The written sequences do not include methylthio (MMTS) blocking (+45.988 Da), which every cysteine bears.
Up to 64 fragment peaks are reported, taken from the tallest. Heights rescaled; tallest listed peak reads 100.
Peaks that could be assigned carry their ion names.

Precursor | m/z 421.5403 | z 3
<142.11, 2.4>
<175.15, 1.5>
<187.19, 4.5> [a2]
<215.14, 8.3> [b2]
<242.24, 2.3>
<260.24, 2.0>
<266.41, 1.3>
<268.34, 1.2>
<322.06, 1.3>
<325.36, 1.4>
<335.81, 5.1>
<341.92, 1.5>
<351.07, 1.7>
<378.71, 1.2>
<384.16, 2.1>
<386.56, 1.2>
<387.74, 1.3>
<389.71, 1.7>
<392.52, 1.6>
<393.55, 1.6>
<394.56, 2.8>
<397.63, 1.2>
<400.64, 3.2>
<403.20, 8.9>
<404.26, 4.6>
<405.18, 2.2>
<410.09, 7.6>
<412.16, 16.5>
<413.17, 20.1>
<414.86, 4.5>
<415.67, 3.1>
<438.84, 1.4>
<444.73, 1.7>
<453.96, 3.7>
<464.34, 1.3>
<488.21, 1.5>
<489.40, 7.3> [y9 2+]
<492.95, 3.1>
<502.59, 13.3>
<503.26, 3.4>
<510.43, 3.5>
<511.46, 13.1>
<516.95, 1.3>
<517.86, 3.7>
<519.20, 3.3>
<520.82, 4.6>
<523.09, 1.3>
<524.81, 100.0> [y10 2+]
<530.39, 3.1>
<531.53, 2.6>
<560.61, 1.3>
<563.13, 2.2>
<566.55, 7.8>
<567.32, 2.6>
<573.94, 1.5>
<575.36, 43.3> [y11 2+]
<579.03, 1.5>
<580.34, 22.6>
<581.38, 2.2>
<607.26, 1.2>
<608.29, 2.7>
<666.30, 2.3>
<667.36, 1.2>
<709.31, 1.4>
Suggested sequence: ITAAVM(+15.99)HMGGMK [75%]; or ITAAVMHM(+15.99)GGMK [20%]
Source protein: Myosin heavy chain, muscle (BEMITA_LOCUS1370, A0A9P0A0Z4)
Position in protein: 353-364
Protein's organism: Bemisia tabaci

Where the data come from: The sample was sourced from Bemisia tabaci. Proteins were proteolysed with trypsin. Instrument: LTQ Orbitrap Velos. Fragment masses are of low resolution, good to about 0.5 m/z.